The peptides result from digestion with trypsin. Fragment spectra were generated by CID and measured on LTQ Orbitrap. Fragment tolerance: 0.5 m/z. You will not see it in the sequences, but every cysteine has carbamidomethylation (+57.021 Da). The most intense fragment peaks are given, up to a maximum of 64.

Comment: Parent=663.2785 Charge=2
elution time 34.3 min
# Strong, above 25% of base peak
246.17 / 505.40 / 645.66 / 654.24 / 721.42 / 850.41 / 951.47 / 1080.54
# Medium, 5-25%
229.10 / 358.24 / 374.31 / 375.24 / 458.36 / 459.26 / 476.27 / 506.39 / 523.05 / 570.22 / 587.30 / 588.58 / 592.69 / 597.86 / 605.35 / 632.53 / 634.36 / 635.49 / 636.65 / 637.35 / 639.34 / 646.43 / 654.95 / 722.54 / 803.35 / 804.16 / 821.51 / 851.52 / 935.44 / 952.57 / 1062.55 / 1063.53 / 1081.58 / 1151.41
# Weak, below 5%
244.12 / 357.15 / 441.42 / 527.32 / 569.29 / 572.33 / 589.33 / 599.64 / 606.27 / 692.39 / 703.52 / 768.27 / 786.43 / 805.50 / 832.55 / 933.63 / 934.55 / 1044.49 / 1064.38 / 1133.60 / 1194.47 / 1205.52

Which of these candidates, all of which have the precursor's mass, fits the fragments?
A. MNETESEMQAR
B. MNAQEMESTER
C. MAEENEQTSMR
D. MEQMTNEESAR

The answer is A. Matches (b and y ions) = 16 for A, 7 for B, 5 for C and 5 for D.

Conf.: 0.99
Fragment annotation: 229.10 -> b2-NH3 | 246.17 -> b2 or y2 | 357.15 -> b3-H2O | 358.24 -> b3-NH3 | 374.31 -> y3 | 375.24 -> b3 | 458.36 -> b4-H2O | 459.26 -> b4-NH3 | 476.27 -> b4 | 505.40 -> y4 | 506.39 -> y4 13C | 587.30 -> b5-H2O | 597.86 -> y10++ | 605.35 -> b5 | 606.27 -> b5 13C | 634.36 -> y5 | 635.49 -> y5 13C | 654.24 -> precursor-H2O++ | 692.39 -> b6 | 703.52 -> y6-H2O | 721.42 -> y6 | 722.54 -> y6 13C | 803.35 -> b7-H2O | 821.51 -> b7 | 832.55 -> y7-H2O | 850.41 -> y7 | 851.52 -> y7 13C | 933.63 -> y8-H2O | 935.44 -> b8-NH3 | 951.47 -> y8 | 952.57 -> y8 13C | 1062.55 -> y9-H2O or b9-H2O | 1080.54 -> y9 | 1081.58 -> y9 13C | 1133.60 -> b10-H2O | 1151.41 -> b10